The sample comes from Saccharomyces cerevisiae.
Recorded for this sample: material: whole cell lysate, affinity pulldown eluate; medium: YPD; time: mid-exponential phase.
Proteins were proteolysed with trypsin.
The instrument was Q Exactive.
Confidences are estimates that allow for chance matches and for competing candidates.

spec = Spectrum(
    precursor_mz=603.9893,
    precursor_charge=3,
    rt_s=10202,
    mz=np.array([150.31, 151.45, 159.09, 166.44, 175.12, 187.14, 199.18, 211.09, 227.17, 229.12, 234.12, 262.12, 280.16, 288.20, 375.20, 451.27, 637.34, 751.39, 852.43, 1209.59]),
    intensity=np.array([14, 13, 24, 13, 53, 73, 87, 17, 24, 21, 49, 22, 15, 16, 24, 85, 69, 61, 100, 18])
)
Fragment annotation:
| m/z | ion |
|---|---|
| 175.12 | y(1) +R |
| 288.20 | y(2) +I |
| 451.27 | y(3) +Y |
| 637.34 | y(4) +W |
| 751.39 | y(5) +N |
| 852.43 | y(6) +T |
| 1209.59 | y(9) +DEL |
| 227.17 | b(2) +LL |
| 199.18 | a(2) |
| 229.12 | int. ID |
| 234.12 | int. NF-CO |
| 262.12 | int. NF |
| 375.20 | int. LNF |
| 159.09 | immonium W |
Peptide candidates:
- LLNFIDELTNWYIR (high)
Theoretical neutral mass: 1808.9461 Da
Mass error: -0.0 ppm
Source protein: Isoleucine--tRNA ligase, cytoplasmic (ILS1, P09436)
Protein positions: 723-736
Residues whose order the peaks leave open: N3-I5, D6-L8